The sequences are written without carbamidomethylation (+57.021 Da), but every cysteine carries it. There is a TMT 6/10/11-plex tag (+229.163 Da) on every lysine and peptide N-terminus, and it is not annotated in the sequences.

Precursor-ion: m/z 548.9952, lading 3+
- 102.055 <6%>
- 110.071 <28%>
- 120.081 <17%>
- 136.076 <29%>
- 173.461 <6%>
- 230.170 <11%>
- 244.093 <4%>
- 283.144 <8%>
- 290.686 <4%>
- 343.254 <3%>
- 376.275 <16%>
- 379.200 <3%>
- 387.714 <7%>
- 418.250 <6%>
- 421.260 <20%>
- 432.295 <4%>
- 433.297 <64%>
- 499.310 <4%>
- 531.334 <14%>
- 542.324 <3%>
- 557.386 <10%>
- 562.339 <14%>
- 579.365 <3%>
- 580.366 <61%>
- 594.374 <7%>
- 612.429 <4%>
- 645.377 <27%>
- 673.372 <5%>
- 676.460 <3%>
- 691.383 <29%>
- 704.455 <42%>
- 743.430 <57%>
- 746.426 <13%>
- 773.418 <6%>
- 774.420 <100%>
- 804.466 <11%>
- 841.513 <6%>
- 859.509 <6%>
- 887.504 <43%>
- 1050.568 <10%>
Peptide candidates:
#1 LTLFHIEQ(deam)GK 99%
Chemical formula: C71[13C]8H127N15[15N]2O20
Calculated monoisotopic mass: 1643.9652 Da
Mass error: -0.9 ppm
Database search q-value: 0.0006
Peaks accounted for:
  102.055 imm. E
  110.071 imm. H
  120.081 imm. F
  230.170 tag ion
  343.254 b1
  376.275 y1
  421.260 b5 2+
  433.297 y2
  542.324 b7 2+
  557.386 b3
  562.339 y3
  673.372 y4-H2O
  676.460 a4
  691.383 y4
  704.455 b4
  804.466 y5
  841.513 b5

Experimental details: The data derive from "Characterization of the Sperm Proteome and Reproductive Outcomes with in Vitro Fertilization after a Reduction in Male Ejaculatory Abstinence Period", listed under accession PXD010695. Source organism: Homo sapiens. The proteins had been digested by trypsin. The spectra come from Orbitrap Fusion, and fragmentation was by HCD.